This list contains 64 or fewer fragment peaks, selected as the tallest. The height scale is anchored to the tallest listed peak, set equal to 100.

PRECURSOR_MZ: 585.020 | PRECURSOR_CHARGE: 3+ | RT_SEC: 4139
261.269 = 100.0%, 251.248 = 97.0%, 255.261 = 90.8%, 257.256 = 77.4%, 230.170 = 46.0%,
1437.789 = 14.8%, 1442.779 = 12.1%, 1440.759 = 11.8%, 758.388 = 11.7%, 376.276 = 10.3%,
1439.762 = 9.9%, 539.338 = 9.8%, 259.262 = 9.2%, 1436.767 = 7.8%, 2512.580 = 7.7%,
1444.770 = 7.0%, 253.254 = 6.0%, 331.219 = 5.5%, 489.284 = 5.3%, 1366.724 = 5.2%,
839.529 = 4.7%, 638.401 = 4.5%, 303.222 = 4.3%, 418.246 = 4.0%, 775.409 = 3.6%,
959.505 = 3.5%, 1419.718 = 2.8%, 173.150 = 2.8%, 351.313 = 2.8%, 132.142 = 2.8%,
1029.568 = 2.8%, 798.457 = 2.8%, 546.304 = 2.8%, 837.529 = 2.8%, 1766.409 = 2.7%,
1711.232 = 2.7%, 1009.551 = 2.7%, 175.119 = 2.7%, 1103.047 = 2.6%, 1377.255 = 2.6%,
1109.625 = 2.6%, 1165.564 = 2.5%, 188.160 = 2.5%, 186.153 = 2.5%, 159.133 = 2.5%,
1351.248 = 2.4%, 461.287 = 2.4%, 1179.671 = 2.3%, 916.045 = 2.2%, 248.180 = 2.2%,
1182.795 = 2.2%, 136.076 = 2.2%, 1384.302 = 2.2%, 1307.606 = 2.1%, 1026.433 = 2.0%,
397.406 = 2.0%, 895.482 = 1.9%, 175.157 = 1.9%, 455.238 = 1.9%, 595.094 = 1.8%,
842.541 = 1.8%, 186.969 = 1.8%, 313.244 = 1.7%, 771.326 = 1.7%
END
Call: [+229.1629]-TSAGPDK[+229.1629]VYK[+229.1629] (90%)
PTMs: a TMT 6/10/11-plex tag on the N-terminus, a TMT 6/10/11-plex tag on K7 and a TMT 6/10/11-plex tag on K10; Calculated monoisotopic mass: 1752.0390 Da; Matched intensity: 16%; Neutral mass: 1752.038 Da
Annotated peaks: [(376.276, "y1"), (539.338, "y2"), (638.401, "y3"), (331.219, "b1"), (418.246, "b2"), (489.284, "b3"), (546.304, "b4"), (758.388, "b6"), (303.222, "a1"), (461.287, "a3"), (136.076, "immonium Y"), (230.170, "tag ion")]

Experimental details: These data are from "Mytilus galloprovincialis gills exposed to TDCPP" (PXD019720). The specimen is from Mytilus galloprovincialis. Conditions of this sample: run type: fraction series; material: gills; mixed conditions: control, solvent control (acetone) and TDCPP 10 µg/L at 7 and 28 days; extract: high pH reversed-phase peptide fraction; fraction: fraction 5. Digestion of the proteins employed trypsin. Acquired on LTQ Orbitrap Elite.